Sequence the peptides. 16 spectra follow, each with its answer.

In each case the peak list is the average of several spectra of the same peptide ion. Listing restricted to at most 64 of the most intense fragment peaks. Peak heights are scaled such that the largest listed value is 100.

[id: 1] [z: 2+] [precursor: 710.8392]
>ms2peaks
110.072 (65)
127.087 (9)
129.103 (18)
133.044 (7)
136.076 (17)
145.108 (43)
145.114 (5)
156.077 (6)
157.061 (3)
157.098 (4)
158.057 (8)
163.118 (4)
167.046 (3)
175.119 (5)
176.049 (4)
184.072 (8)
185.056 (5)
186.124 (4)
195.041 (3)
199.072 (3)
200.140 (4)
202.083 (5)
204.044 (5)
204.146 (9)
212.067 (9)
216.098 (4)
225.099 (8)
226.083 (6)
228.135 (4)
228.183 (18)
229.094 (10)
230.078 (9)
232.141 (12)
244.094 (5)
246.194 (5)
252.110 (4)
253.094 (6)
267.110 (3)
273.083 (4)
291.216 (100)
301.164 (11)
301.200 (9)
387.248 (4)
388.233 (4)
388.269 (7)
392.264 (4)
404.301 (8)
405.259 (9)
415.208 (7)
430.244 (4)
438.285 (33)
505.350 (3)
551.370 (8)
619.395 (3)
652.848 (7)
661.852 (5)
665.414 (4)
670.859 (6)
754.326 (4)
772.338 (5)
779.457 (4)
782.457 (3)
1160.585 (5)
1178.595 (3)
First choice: (+144.10)-SS(+79.97)NENNLFK(+144.10)
Certainty: highly likely
Other possibilities: (+144.10)-S(+79.97)SNENNLFK(+144.10) - less likely
Calculated monoisotopic mass: 1419.6639 Da
Share of listed intensity explained: 39%
Peaks accounted for under the best match: cleaved tag (145.11); a1+ (204.15); b1+ (232.14); y1+ (291.22); b2-H3PO4+ (301.16); b3-H3PO4+ (415.21); y2+ (438.29); y3+ (551.37); precursor-H3PO4++ (661.85); y4+ (665.41); b6-H3PO4+ (772.34); y5+ (779.46)

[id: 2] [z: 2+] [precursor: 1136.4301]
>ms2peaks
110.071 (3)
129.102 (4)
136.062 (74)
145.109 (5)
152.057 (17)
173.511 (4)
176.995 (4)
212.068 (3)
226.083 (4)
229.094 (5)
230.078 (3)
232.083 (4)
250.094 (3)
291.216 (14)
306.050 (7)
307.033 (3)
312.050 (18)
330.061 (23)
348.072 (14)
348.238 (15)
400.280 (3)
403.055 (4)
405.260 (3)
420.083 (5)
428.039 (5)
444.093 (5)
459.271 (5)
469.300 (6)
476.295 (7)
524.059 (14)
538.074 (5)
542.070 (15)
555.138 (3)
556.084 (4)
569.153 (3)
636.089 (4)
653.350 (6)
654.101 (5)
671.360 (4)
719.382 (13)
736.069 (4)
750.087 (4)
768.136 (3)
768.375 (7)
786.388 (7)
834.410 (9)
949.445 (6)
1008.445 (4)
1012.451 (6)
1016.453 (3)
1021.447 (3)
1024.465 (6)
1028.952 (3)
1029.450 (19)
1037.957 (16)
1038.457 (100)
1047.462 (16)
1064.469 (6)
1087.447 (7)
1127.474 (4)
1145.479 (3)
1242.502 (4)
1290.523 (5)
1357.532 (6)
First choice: (+144.10)-RVS(+79.97)S(+79.97)DDEDDDDNEQGK(+144.10)
Certainty: almost certain
Calculated monoisotopic mass: 2270.8457 Da
Share of listed intensity explained: 17%
Peaks accounted for: cleaved tag (145.11); y1+ (291.22); y2+ (348.24); b2+ (400.28); y3-NH3+ (459.27); b3-H3PO4+ (469.30); y3+ (476.30); y5+ (719.38); y6+ (834.41); y7+ (949.45); y8+ (1064.47); precursor-H3PO4++ (1087.45); y10-H2O+ (1290.52)

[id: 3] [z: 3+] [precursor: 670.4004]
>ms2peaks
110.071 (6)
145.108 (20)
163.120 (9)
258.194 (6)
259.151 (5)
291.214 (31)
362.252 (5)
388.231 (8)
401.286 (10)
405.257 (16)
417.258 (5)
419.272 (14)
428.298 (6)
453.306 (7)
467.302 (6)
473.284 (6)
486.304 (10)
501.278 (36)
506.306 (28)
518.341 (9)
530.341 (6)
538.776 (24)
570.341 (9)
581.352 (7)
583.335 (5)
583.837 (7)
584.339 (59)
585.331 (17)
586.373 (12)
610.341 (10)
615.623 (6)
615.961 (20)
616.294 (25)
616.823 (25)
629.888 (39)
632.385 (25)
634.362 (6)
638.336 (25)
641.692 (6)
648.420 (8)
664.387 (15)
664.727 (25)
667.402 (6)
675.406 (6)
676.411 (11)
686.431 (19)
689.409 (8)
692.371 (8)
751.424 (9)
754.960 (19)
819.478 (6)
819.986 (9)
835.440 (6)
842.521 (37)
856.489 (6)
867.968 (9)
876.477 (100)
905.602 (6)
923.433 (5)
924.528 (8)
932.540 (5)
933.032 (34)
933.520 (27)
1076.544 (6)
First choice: (+144.10)-NLEHISGK(+144.10)PININK(+144.10)
Certainty: almost certain
Calculated monoisotopic mass: 2008.1795 Da
Share of listed intensity explained: 46%
Peaks accounted for: immonium H (110.07); cleaved tag (145.11); b1+ (259.15); y1+ (291.21); y2-NH3+ (388.23); y2+ (405.26); internal SGK(+144.10) (417.26); a3+ (473.28); b3+ (501.28); y3+ (518.34); internal ISGK(+144.10) (530.34); b8++ (584.34); y8++ (586.37); a4+ (610.34); y9++ (629.89); y4+ (632.39); b4+ (638.34); precursor-NH3+++ (664.73); y10++ (686.43); b10++ (689.41); b5+ (751.42); y11++ (754.96); y12++ (819.48); y12++ iso1 (819.99); y6+ (842.52)

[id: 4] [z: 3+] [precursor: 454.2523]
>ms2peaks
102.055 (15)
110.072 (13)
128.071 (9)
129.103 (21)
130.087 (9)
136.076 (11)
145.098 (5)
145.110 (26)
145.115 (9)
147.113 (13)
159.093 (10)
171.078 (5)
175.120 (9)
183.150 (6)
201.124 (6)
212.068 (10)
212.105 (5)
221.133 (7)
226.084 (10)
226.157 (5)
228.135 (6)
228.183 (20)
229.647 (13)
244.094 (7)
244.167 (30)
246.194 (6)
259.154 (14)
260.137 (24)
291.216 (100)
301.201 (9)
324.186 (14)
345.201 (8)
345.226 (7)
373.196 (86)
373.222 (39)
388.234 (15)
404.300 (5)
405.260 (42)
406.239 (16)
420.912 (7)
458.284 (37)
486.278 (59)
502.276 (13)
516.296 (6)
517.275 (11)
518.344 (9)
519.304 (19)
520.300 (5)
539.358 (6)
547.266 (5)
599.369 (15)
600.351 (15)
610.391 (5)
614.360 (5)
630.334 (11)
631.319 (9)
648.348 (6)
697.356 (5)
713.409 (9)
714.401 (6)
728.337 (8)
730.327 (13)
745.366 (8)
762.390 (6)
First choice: (+144.10)-NNILNENNK(+144.10)
Certainty: almost certain
Calculated monoisotopic mass: 1359.7350 Da
Share of listed intensity explained: 55%
Peaks accounted for: immonium E (102.06); cleaved tag (145.11); internal NE-H2O (226.08); internal NI (228.14); internal NE (244.09); b1+ (259.15); y1+ (291.22); a2+ (345.20); b2+ (373.20); y2-NH3+ (388.23); y2+ (405.26); a3+ (458.28); b3+ (486.28); y3-NH3+ (502.28); y3+ (519.30); y3+ iso1 (520.30); b4+ (599.37); y4-H2O+ (630.33); y4-NH3+ (631.32); y4+ (648.35); b5+ (713.41); b5+ iso1 (714.40); y5-NH3+ (745.37); y5+ (762.39)

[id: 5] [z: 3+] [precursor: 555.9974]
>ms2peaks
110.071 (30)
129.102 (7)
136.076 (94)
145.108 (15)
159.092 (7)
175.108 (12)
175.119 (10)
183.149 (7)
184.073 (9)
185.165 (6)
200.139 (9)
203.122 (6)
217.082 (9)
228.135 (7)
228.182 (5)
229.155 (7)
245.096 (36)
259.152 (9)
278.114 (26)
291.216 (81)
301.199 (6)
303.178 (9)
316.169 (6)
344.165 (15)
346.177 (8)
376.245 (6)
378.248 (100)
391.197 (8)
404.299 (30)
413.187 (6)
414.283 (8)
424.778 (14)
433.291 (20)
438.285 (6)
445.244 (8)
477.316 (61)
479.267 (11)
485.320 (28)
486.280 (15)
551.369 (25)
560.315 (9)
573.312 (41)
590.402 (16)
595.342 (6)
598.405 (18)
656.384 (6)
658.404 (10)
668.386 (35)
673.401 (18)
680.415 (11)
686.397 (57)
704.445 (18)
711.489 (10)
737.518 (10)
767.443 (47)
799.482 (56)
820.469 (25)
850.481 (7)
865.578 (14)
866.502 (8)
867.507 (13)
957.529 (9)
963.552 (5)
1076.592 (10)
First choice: (+144.10)-NINSLIYNLVSK(+144.10)
Certainty: almost certain
Calculated monoisotopic mass: 1664.9705 Da
Share of listed intensity explained: 55%
Peaks accounted for: immonium Y (136.08); cleaved tag (145.11); internal IN-CO (200.14); internal IN (228.14); b1+ (259.15); internal YN (278.11); y1+ (291.22); y2+ (378.25); internal IYN (391.20); y3+ (477.32); b3+ (486.28); b4+ (573.31); y4+ (590.40); a5+ (658.40); b5-H2O+ (668.39); b5+ (686.40); y5+ (704.45); b6+ (799.48); y6-NH3+ (850.48); y6+ (867.51); b8+ (1076.59)

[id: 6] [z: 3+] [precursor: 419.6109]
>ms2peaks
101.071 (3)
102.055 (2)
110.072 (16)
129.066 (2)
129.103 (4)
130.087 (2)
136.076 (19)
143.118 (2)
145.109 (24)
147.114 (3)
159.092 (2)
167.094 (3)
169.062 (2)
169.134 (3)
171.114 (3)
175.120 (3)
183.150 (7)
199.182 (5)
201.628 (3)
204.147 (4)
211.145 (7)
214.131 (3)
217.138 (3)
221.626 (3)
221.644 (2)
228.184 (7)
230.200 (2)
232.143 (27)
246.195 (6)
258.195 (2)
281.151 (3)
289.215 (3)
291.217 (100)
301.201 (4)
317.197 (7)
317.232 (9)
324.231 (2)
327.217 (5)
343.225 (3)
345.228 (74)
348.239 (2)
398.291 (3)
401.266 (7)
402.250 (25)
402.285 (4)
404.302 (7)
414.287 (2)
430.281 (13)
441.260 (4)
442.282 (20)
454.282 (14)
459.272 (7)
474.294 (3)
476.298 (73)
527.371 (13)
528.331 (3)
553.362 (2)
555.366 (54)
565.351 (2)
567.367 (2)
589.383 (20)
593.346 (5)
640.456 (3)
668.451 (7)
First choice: (+144.10)-SIPIIIGQK(+144.10)
Certainty: almost certain
Calculated monoisotopic mass: 1255.8107 Da
Share of listed intensity explained: 74%
Peaks accounted for: immonium Q (101.07); internal IG-CO (143.12); cleaved tag (145.11); internal IG (171.11); internal IP-CO (183.15); y2-NH3++ (201.63); a1+ (204.15); internal IP (211.15); b1+ (232.14); y1+ (291.22); a2+ (317.23); internal IPI (324.23); b2-H2O+ (327.22); y5-NH3++ (343.23); b2+ (345.23); y2-H2O+ (401.27); y2-NH3+ (402.25); a3+ (414.29); b3+ (442.28); y3-NH3+ (459.27); y3+ (476.30); a4+ (527.37); b4+ (555.37); y4+ (589.38); a5+ (640.46); b5+ (668.45)

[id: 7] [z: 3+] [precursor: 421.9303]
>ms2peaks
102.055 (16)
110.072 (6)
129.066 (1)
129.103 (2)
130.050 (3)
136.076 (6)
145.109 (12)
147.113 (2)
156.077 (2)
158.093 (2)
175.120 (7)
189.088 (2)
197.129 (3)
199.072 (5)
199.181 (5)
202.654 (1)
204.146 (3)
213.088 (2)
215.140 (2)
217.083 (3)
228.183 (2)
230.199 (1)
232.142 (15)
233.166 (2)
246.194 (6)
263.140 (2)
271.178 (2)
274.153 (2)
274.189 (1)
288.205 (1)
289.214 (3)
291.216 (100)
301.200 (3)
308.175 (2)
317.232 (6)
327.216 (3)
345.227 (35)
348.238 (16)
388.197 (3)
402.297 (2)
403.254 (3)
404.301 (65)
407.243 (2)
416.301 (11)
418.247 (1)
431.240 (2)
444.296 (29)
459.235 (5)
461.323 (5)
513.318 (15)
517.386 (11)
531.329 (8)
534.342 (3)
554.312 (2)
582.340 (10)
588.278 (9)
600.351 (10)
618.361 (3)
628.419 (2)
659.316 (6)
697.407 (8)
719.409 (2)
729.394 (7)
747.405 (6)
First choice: (+144.10)-SLVSSEIIK(+144.10)
Certainty: almost certain
Calculated monoisotopic mass: 1262.7689 Da
Share of listed intensity explained: 72%
Peaks accounted for: immonium E (102.06); cleaved tag (145.11); internal SE-CO (189.09); internal SE-H2O (199.07); y2++ (202.65); a1+ (204.15); internal SE (217.08); b1+ (232.14); y1-NH3+ (274.19); y1+ (291.22); a2+ (317.23); b2-H2O+ (327.22); b2+ (345.23); y2+ (404.30); a3+ (416.30); b3+ (444.30); b4-H2O+ (513.32); y3+ (517.39); b4+ (531.33); b5-H2O+ (600.35); b5+ (618.36); y4-H2O+ (628.42); a6+ (719.41); b6-H2O+ (729.39); b6+ (747.41)

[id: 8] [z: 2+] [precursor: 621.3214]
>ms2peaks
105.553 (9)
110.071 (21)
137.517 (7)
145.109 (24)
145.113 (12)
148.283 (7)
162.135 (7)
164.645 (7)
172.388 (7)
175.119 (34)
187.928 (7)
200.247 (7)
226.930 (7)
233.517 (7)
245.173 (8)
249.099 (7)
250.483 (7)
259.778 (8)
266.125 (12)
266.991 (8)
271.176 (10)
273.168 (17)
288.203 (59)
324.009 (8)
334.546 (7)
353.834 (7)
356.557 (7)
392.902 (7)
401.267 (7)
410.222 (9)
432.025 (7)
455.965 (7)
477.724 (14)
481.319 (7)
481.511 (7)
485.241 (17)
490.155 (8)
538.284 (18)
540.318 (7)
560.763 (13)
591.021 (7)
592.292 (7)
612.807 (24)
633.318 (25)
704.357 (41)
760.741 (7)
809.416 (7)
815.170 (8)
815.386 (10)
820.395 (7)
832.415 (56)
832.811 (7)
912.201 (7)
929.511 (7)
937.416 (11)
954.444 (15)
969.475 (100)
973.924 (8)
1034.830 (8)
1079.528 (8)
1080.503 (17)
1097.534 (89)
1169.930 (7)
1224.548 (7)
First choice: (+144.10)-QHQASEEIR
Certainty: almost certain
Calculated monoisotopic mass: 1240.6282 Da
Share of listed intensity explained: 57%
Peaks accounted for: immonium H (110.07); cleaved tag (145.11); y1+ (175.12); a1+ (245.17); internal HQ (266.13); y2-NH3+ (271.18); b1+ (273.17); y2+ (288.20); b2+ (410.22); b7++ (477.72); y8++ (485.24); b3+ (538.28); b4-NH3+ (592.29); precursor-NH3++ (612.81); y5+ (633.32); y6+ (704.36); y7-NH3+ (815.39); y7+ (832.42); b7-NH3+ (937.42); b7+ (954.44); y8+ (969.48)

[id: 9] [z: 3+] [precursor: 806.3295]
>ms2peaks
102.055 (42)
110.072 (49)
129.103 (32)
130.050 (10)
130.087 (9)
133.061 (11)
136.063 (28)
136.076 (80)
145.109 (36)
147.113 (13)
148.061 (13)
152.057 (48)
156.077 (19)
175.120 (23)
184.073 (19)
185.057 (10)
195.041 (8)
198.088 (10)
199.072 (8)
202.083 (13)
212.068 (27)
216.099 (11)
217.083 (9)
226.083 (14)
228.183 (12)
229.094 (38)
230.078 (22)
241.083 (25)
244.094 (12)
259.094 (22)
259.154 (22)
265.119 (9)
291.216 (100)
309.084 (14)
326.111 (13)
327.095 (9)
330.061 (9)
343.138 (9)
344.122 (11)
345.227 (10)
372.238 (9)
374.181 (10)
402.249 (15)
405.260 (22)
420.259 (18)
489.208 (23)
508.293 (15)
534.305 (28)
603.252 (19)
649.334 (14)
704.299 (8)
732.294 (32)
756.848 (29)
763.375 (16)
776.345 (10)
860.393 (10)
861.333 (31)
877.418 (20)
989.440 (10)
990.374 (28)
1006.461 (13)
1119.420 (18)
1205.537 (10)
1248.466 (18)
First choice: (+144.10)-NDDNEEEEEYENNDNEK(+144.10)
Certainty: almost certain
Calculated monoisotopic mass: 2415.9666 Da
Share of listed intensity explained: 60%
Peaks accounted for: immonium E (102.06); immonium Y (136.08); cleaved tag (145.11); internal DN-CO (202.08); internal NE-CO (216.10); internal NE-H2O (226.08); internal NN (229.09); internal DN (230.08); internal EE-H2O (241.08); internal NE (244.09); internal EE (259.09); b1+ (259.15); y1+ (291.22); internal NND (344.12); b2+ (374.18); y2-H2O+ (402.25); y2+ (420.26); b3+ (489.21); y3+ (534.31); b4+ (603.25); y4+ (649.33); a5+ (704.30); b5+ (732.29); y5+ (763.38); y6-NH3+ (860.39); b6+ (861.33); y6+ (877.42); y7-NH3+ (989.44); b7+ (990.37); y7+ (1006.46); b8+ (1119.42); b9+ (1248.47)

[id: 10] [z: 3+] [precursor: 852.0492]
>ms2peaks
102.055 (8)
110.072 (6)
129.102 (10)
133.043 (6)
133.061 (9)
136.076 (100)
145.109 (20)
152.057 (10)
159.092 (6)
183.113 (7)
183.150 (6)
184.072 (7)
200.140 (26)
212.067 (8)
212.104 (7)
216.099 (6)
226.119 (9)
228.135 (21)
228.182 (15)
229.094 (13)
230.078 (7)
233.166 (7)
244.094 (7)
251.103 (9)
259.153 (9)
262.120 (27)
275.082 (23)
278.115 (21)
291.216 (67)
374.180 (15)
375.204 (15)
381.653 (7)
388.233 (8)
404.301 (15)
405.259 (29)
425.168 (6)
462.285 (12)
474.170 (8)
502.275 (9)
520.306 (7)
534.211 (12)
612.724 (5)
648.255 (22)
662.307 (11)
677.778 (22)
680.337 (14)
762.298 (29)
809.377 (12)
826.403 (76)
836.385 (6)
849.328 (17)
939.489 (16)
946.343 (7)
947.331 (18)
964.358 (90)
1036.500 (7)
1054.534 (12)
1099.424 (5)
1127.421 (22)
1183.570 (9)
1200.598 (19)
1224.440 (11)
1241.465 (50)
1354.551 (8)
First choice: (+144.10)-NDC(+57.02)NNSDYNIFNIFC(+57.02)NNK(+144.10)
Certainty: almost certain
Calculated monoisotopic mass: 2553.1256 Da
Share of listed intensity explained: 77%
Peaks accounted for: immonium C(cam) (133.04); immonium Y (136.08); cleaved tag (145.11); internal NI-CO (200.14); internal NI (228.14); internal NN (229.09); b1+ (259.15); internal FN (262.12); internal C(+57.02)N (275.08); internal YN (278.12); y1+ (291.22); b2+ (374.18); internal NIF (375.20); y2-NH3+ (388.23); y2+ (405.26); y3-NH3+ (502.28); b3+ (534.21); b4+ (648.26); y4-NH3+ (662.31); b5+ (762.30); y5-NH3+ (809.38); y5+ (826.40); b6+ (849.33); y6+ (939.49); b7-H2O+ (946.34); b7-NH3+ (947.33); b7+ (964.36); y7-NH3+ (1036.50); a8+ (1099.42); b8+ (1127.42); y8-NH3+ (1183.57); y8+ (1200.60); b9-NH3+ (1224.44); b9+ (1241.47); b10+ (1354.55)

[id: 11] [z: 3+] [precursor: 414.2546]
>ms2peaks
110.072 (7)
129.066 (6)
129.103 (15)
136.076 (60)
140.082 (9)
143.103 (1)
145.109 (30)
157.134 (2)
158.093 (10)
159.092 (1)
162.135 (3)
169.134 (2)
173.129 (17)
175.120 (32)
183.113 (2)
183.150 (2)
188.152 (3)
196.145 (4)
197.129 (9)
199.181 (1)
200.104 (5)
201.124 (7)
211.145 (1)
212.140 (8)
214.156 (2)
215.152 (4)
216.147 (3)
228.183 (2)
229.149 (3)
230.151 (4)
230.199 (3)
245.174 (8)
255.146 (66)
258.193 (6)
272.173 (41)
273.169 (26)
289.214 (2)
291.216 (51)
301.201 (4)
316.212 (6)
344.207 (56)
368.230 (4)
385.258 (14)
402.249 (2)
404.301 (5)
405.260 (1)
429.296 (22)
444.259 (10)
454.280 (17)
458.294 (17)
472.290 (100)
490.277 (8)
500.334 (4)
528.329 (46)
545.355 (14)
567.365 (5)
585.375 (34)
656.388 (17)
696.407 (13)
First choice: (+144.10)-QALAQISLPR
Certainty: almost certain
Calculated monoisotopic mass: 1239.7421 Da
Share of listed intensity explained: 68%
Peaks accounted for: cleaved tag (145.11); y1-NH3+ (158.09); internal IS-CO (173.13); y1+ (175.12); internal IS-H2O (183.11); internal LP-CO (183.15); internal AQ (200.10); internal IS (201.12); internal LP (211.15); a1+ (245.17); y2-NH3+ (255.15); y2+ (272.17); b1+ (273.17); a2+ (316.21); b2+ (344.21); y3-NH3+ (368.23); y3+ (385.26); a3+ (429.30); y4-H2O+ (454.28); y4+ (472.29); a4+ (500.33); b4+ (528.33); y5-H2O+ (567.37); y5+ (585.38); b5+ (656.39); y6-NH3+ (696.41)

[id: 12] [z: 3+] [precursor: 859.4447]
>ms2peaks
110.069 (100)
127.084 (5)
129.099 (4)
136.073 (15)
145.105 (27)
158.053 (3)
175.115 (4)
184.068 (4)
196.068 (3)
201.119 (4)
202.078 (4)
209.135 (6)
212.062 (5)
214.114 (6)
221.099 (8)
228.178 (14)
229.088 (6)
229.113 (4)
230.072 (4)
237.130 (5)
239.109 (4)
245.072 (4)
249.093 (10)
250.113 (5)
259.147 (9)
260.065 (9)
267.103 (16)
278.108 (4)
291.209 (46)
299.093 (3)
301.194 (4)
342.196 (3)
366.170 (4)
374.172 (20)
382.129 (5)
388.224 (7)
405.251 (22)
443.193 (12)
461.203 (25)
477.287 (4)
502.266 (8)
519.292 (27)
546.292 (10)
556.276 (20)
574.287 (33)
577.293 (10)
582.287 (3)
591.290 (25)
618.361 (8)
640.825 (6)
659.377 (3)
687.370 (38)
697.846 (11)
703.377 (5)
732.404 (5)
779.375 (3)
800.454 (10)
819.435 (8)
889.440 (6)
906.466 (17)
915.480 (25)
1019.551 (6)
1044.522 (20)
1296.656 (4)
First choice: (+144.10)-NDSILLDEHVNYISSNVNNK(+144.10)
Certainty: almost certain
Calculated monoisotopic mass: 2575.3122 Da
Share of listed intensity explained: 89%
Peaks accounted for: immonium H (110.07); immonium Y (136.07); cleaved tag (145.11); internal SN-H2O (184.07); internal SI (201.12); internal SN (202.08); internal HV-CO (209.14); internal VN (214.11); internal NN (229.09); internal LD (229.11); internal HV (237.13); internal EH-CO (239.11); internal DE (245.07); internal EH-H2O (249.09); internal NY-CO (250.11); b1+ (259.15); internal EH (267.10); internal NY (278.11); y1+ (291.21); internal LLD (342.20); internal EHV (366.17); b2+ (374.17); internal DEH (382.13); y2-NH3+ (388.22); y2+ (405.25); b3-H2O+ (443.19); b3+ (461.20); y3-NH3+ (502.27); y3+ (519.29); a4+ (546.29); b4-H2O+ (556.28); b4+ (574.29); b9-H2O++ (582.29); b9++ (591.29); y4+ (618.36); b10++ (640.83); a5+ (659.38); b5+ (687.37); b11++ (697.85); y5+ (732.40); b12++ (779.38); b6+ (800.45); y6+ (819.44); y7-NH3+ (889.44); y7+ (906.47); b7+ (915.48); y8+ (1019.55); b8+ (1044.52); y10+ (1296.66)

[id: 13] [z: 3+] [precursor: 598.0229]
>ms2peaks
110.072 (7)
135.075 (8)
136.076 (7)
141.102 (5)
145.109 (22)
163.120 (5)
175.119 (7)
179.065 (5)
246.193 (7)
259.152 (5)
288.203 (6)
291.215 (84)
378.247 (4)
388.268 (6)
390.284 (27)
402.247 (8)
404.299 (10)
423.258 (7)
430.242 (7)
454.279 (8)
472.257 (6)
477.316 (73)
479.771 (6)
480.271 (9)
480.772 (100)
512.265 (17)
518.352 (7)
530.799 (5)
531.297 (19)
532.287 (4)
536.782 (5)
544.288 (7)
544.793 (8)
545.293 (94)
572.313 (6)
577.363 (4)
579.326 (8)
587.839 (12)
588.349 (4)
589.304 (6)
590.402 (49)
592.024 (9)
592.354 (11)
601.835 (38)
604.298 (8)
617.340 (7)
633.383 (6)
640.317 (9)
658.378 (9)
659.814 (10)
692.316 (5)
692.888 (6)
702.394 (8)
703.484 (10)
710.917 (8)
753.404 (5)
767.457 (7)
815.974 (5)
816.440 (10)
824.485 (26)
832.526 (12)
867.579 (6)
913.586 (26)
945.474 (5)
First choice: (+144.10)-NLSK(+144.10)NDEIISVK(+144.10)
Certainty: almost certain
Calculated monoisotopic mass: 1791.0467 Da
Share of listed intensity explained: 65%
Peaks accounted for: cleaved tag (145.11); b1+ (259.15); y1+ (291.22); y2+ (390.28); b5++ (423.26); b6-NH3++ (472.26); y3+ (477.32); b6++ (480.77); y8++ (531.30); b7-NH3++ (536.78); b7++ (545.29); internal SK(+144.10)ND (589.30); y4+ (590.40); precursor-H2O+++ (592.02); precursor-NH3+++ (592.35); b8++ (601.84); b9++ (658.38); b10-H2O++ (692.89); y5+ (703.48); y10++ (710.92); y11++ (767.46); y6+ (832.53)

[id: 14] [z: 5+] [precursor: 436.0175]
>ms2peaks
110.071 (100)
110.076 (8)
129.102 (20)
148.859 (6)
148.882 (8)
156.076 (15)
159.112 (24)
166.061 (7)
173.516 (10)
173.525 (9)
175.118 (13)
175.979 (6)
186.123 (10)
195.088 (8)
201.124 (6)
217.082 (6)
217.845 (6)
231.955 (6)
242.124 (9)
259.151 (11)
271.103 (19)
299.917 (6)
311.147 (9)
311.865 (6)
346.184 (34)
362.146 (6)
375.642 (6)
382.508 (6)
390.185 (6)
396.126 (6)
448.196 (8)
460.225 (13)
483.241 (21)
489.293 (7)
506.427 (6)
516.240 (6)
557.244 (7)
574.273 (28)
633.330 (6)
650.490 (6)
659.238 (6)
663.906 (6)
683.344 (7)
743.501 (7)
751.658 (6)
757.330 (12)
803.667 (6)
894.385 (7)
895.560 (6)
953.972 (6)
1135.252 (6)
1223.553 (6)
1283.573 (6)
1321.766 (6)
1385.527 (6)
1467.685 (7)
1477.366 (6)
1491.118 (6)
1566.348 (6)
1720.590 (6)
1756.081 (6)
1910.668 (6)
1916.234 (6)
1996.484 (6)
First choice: (+144.10)-NSNNIHGNRNSNNIHGNR
Certainty: highly likely
Calculated monoisotopic mass: 2175.0512 Da
Share of listed intensity explained: 36%
Peaks accounted for: immonium H (110.07); y1+ (175.12); y4++ (242.12); b1+ (259.15); b2+ (346.18); b3+ (460.23); y4+ (483.24); b4-NH3+ (557.24); b4+ (574.27)

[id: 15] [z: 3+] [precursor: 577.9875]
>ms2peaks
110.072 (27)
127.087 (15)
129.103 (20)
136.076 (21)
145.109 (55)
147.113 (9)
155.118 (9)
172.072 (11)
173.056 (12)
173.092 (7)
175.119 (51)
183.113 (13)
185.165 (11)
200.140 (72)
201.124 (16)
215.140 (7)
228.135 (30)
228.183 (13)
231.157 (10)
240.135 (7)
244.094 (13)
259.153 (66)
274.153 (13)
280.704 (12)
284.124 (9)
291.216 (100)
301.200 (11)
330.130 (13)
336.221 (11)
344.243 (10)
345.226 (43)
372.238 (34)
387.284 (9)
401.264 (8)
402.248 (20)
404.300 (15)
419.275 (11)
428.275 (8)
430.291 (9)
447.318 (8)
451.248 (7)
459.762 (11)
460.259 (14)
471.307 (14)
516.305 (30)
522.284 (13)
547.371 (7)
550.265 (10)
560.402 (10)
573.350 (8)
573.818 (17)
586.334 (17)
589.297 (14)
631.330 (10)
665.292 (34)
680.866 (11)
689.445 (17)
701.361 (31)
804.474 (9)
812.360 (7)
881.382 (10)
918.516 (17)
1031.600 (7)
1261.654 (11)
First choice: (+144.10)-NIVDDINDEIK(+144.10)R
Certainty: almost certain
Calculated monoisotopic mass: 1730.9406 Da
Share of listed intensity explained: 55%
Peaks accounted for: cleaved tag (145.11); y1+ (175.12); internal IN-CO (200.14); internal IN (228.14); a1+ (231.16); b1+ (259.15); y3++ (280.70); internal VDD (330.13); y4-H2O++ (336.22); a2+ (344.24); y4++ (345.23); b2+ (372.24); y2-NH3+ (430.29); y2+ (447.32); y6-NH3++ (451.25); y6++ (459.76); b3+ (471.31); y7++ (516.31); y3+ (560.40); y8++ (573.82); b4+ (586.33); y9++ (631.33); y10++ (680.87); y4+ (689.45); b5+ (701.36); y5+ (804.47); y6+ (918.52); y7+ (1031.60); y9+ (1261.65)

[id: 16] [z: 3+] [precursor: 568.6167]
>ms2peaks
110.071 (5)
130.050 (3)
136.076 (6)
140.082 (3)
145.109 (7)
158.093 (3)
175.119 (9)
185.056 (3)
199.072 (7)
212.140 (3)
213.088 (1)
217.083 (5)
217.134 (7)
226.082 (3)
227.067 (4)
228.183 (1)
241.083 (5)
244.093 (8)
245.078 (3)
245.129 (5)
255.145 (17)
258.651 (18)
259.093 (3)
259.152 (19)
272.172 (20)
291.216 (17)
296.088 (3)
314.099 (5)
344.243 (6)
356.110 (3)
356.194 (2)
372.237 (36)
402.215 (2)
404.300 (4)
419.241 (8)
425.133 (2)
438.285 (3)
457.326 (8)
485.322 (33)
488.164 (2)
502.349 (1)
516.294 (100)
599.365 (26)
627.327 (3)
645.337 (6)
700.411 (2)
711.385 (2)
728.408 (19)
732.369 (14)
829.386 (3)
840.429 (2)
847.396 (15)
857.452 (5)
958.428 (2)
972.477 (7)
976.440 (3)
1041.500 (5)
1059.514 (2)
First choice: (+144.10)-NLINEEDSEPFPR
Certainty: almost certain
Calculated monoisotopic mass: 1702.8284 Da
Share of listed intensity explained: 87%
Peaks accounted for: cleaved tag (145.11); y1-NH3+ (158.09); y1+ (175.12); internal SE-H2O (199.07); internal SE (217.08); internal PF-CO (217.13); internal NE-H2O (226.08); internal ED-H2O (227.07); internal EE-H2O (241.08); internal NE (244.09); internal ED (245.08); internal PF (245.13); y2-NH3+ (255.15); y4++ (258.65); internal EE (259.09); b1+ (259.15); y2+ (272.17); a2+ (344.24); b2+ (372.24); y3-NH3+ (402.22); y3+ (419.24); a3+ (457.33); b3+ (485.32); internal NEED (488.16); y4+ (516.29); b4+ (599.37); y5-H2O+ (627.33); y5+ (645.34); a5+ (700.41); b5-NH3+ (711.39); b5+ (728.41); y6+ (732.37); y7-H2O+ (829.39); b6-NH3+ (840.43); y7+ (847.40); b6+ (857.45); y8-H2O+ (958.43); b7+ (972.48); y8+ (976.44); b8-H2O+ (1041.50); b8+ (1059.51)

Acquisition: Sample organism: Plasmodium falciparum. Fragmentation: HCD.